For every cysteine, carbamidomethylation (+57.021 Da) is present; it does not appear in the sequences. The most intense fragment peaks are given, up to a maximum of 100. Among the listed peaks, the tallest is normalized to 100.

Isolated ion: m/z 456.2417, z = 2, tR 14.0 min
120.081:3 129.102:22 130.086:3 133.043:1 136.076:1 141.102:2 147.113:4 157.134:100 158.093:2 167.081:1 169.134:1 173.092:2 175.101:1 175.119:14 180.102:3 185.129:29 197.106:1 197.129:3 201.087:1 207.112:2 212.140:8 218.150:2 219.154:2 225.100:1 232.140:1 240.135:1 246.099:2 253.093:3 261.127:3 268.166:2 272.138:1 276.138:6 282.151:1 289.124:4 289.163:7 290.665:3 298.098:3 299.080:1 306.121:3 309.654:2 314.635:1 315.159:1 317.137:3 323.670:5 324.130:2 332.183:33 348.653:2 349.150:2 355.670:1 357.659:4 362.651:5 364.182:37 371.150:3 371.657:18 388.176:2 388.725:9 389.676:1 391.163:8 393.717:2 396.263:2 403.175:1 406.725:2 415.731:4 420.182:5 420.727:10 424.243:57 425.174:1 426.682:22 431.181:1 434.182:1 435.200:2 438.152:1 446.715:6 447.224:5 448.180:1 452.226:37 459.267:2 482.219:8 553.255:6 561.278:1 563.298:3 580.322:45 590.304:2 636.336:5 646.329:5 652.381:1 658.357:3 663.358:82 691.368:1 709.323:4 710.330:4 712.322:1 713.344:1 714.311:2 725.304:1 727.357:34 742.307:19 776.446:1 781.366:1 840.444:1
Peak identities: 175.119 (y1+ +R) | 289.163 (y2+ +N) | 452.226 (y3+ +Y) | 580.322 (y4+ +K) | 290.665 (y4++) | 727.357 (y5+ +M(ox)) | 364.182 (y5++) | 840.444 (y6+ +I) | 420.727 (y6++) | 185.129 (b2+ +AI) | 158.093 (y1-NH3+) | 272.138 (y2-NH3+) | 435.200 (y3-NH3+) | 563.298 (y4-NH3+) | 282.151 (y4-NH3++) | 663.358 (y5-CH4SO+) | 710.330 (y5-NH3+) | 332.183 (y5-CH4SO++) | 355.670 (y5-NH3++) | 776.446 (y6-CH4SO+) | 388.725 (y6-CH4SO++) | 268.166 (b3-CH4SO+) | 396.263 (b4-CH4SO+) | 157.134 (a2+) | 424.243 (prec-CH4SO++) | 261.127 (int IM(ox)) | 276.138 (int M(ox)K) | 136.076 (Y immonium)
Likeliest peptide: AIM(ox)KYNR
Confidence in the match: 99%
Chemical formula: C39H66N12O11S
Error: -0.7 ppm

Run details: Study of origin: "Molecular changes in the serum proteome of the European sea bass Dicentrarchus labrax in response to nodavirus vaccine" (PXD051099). Source organism: Dicentrarchus labrax. The sample: material: blood serum. Digestion protease: trypsin. The peptides were measured on Orbitrap Exploris 480.